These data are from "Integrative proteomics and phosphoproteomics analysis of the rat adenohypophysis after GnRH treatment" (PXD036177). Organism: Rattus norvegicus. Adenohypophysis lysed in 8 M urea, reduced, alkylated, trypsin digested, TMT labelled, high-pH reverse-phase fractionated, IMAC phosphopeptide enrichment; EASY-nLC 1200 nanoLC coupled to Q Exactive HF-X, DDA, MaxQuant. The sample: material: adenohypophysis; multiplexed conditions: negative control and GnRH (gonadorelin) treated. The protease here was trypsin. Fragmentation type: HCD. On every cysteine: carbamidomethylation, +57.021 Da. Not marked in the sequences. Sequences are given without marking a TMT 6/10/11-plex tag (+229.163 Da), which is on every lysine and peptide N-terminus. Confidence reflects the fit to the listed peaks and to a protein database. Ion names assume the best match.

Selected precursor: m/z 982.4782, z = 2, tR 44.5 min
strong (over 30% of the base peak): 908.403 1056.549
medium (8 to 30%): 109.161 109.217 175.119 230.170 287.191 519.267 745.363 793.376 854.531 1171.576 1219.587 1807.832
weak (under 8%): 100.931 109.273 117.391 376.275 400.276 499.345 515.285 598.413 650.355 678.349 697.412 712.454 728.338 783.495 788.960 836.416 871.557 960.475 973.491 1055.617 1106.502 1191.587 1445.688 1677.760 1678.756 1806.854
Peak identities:
y1 175.12
whole tag 230.17
b1 287.19
b3 515.29
y4 519.27
a4 650.36
b4 678.35
y6-NH3 728.34
y6 745.36
b5 793.38
b6 908.40
y9 1056.55
b8 1106.50
y10 1171.58
a9 1191.59
b9 1219.59
b11 1445.69
y14 1677.76
y14 isotope 1678.76
ID: GPMYDDPTLPEGWTR [almost certain]
Chemical formula: C85[13C]4H131N20[15N]O27S; Monoisotopic mass: 1962.9349 Da; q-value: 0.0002; Protein: Methyl-CpG-binding protein 2 (Mecp2, Q00566); Residues: 92-106; Protein's organism: Rattus norvegicus; Observed mass: 1962.942 Da; Order not fixed by the main ion series: P2-M3, P7-T8, P10-E11, G12-T14